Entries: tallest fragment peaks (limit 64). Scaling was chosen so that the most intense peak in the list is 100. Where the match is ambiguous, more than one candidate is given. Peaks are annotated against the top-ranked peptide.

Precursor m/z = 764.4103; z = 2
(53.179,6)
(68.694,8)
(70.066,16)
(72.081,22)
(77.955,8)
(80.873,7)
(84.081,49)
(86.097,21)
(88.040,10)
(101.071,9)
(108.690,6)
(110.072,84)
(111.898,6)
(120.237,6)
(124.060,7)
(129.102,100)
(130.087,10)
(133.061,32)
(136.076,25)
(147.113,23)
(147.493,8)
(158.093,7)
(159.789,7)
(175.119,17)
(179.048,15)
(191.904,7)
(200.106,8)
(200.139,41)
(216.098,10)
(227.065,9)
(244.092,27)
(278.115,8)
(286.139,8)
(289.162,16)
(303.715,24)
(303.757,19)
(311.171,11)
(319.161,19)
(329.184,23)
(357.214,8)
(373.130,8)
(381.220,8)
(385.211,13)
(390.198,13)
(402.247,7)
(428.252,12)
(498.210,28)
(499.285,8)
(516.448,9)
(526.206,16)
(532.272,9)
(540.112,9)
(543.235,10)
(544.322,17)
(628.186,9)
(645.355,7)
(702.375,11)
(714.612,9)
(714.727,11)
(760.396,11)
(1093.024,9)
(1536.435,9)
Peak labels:
* 147.113 = y1
* 319.161 = y3
* 390.198 = y4
* 532.272 = y6
* 645.355 = y7
* 702.375 = y8
* 200.139 = b2
* 329.184 = b3
* 428.252 = b4
* 499.285 = b5
* 129.102 = y1-H2O
* 130.087 = y1-NH3
* 311.171 = b3-H2O
* 244.092 = internal AGD
* 357.214 = internal KEV
* 72.081 = imm. V
* 84.081 = imm. K-NH3
* 86.097 = imm. L/I
* 88.040 = imm. D
* 101.071 = imm. Q
Sequences that fit:
#1 AKEVAQAQGLAAAGDK (0.99)
Modifications: none
Monoisotopic mass: 1526.8053 Da
Precursor error: +0.5 ppm
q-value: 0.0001

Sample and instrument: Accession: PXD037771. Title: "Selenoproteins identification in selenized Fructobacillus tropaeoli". In terms of species, the sample is from Fructobacillus tropaeoli. The sample: strain: CRL 2034; material: cell-free extract; medium: MRSf; time: 24 h growth; extract: size-exclusion chromatography selenium peak fraction, trypsin digest. Digestion was done with trypsin. MS2 spectra: HCD, acquired on Q Exactive HF.